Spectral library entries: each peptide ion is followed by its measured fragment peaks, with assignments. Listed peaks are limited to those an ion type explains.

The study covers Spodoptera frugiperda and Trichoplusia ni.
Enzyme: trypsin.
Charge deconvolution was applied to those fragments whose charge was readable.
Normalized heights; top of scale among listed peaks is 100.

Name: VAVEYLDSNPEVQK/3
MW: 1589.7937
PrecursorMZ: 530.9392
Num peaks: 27
129.102 18 y1-H2O+
130.087 4 y1-NH3+
136.076 45 imm. Y
143.118 31 a2+
147.113 15 y1+
171.113 30 b2+
201.123 10 internal VE-CO
202.082 6 internal SN
227.103 8 internal PE
229.119 24 internal VE
249.159 15 internal YL-CO
258.143 6 y2-NH3+
265.118 6 internal EY-CO
270.181 5 b3+
277.155 7 internal YL
293.113 5 internal EY
300.158 7 internal AVE
300.672 29 y5++
326.170 6 internal PEV
374.241 10 y3+
392.185 9 internal VEY
399.227 8 b4+
503.285 6 y4+
562.286 7 b5+
600.336 100 y5+
801.409 9 y7+
916.438 24 y8+
How sure: 0.99

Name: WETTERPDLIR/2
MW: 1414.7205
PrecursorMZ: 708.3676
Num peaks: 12
159.091 2 imm. W
175.119 4 y1+
401.287 5 y3+
613.365 2 y5+
699.856 2 precursor-NH3++
769.472 2 y6+
1015.448 9 b8+
1083.579 3 y9-NH3+
1100.617 5 y9+
1128.536 3 b9+
1241.607 2 b10+
1415.729 100 precursor+
How sure: 0.99

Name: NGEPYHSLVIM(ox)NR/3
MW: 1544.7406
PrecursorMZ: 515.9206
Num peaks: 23
136.076 14 imm. Y
144.077 6 a2+
155.045 12 b2-NH3+
172.072 33 b2+
175.118 6 y1+
284.087 9 b3-NH3+
301.118 28 b3+
372.201 10 y3-CH4SO+
398.182 26 internal PYH
436.200 30 y3+
484.262 30 y8-H2O++
484.757 10 y8-NH3++
485.281 13 y4-CH4SO+
549.282 64 y4+
584.355 12 y5-CH4SO+
614.315 13 y10-H2O++
648.355 40 y5+
716.362 13 y12++
761.435 24 y6+
784.468 31 y7-CH4SO+
848.462 100 y7+
985.524 99 y8+
1245.652 97 y10+
How sure: 0.99

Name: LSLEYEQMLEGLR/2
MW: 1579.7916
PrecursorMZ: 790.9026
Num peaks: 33
136.075 5 imm. Y
158.092 1 y1-NH3+
173.129 15 a2+
175.119 10 y1+
183.113 4 b2-H2O+
201.123 18 b2+
215.139 5 internal LE-CO
243.134 8 internal LE
265.118 4 internal EY-CO
293.114 8 internal EY
296.197 18 b3-H2O+
314.205 2 b3+
330.166 8 internal SLE
345.225 20 y3+
406.197 2 internal LEY
415.255 1 a4+
421.175 2 internal YEQ
443.248 2 b4+
457.241 1 y4-NH3+
474.269 10 y4+
493.230 1 internal SLEY
587.351 18 y5+
718.395 24 y6+
829.425 10 y7-NH3+
846.450 41 y7+
975.493 55 y8+
1121.539 4 y9-NH3+
1138.557 100 y9+
1249.594 5 y10-H2O+
1250.582 4 y10-NH3+
1267.600 60 y10+
1380.683 14 y11+
1467.723 13 y12+
How sure: 0.99